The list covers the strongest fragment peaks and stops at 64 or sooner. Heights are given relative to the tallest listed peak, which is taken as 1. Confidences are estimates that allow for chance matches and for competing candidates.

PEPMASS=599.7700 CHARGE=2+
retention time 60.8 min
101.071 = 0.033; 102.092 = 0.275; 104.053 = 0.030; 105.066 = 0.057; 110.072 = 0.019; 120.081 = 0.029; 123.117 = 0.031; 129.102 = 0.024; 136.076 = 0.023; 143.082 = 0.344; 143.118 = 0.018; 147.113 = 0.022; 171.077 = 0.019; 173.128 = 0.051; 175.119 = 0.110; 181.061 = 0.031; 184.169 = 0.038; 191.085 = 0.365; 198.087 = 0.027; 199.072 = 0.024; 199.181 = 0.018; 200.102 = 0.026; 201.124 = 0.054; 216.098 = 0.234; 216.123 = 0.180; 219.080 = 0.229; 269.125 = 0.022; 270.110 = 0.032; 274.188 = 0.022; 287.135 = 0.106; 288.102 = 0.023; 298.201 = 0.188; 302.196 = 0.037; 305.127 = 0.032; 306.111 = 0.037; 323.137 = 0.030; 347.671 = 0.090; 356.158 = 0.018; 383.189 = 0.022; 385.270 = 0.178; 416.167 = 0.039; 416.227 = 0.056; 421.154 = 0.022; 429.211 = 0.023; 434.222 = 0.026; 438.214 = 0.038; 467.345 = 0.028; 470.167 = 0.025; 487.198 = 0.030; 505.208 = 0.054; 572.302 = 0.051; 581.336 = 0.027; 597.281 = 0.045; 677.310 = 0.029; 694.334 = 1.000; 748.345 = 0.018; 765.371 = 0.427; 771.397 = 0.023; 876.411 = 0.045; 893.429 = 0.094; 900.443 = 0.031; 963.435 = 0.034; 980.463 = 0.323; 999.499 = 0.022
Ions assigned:
- y1, 175.12
- y2, 274.19
- y3, 434.22
- y4, 597.28
- y5, 694.33
- y5++, 347.67
- y6, 765.37
- y6++, 383.19
- y7, 893.43
- y8, 980.46
- b2, 219.08
- b3, 306.11
- b5, 505.21
- y5-NH3, 677.31
- y6-NH3, 748.35
- y7-NH3, 876.41
- y8-NH3, 963.44
- b3-H2O, 288.10
- b5-H2O, 487.20
- a2, 191.09
- internal SQ-H2O, 198.09
- internal QA, 200.10
- internal SQ, 216.10
- internal SQA-H2O, 269.13
- internal SQA, 287.14
- internal PYC(cam), 421.15
- imm(Q), 101.07
- imm(M), 104.05
- imm(Y), 136.08
Possible sequences:
1) SMSQAPYC(cam)VR: almost certain
Modified residues: carbamidomethylation on C8
Formula: C49H79N15O16S2
Precursor error: -1.3 ppm
Observed mass: 1197.525 Da
Order not shown by the fragments: S1-M2

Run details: Organism: Homo sapiens. Recorded for this sample: method: Q Exactive, LC-MS/MS. The fragmentation method was HCD.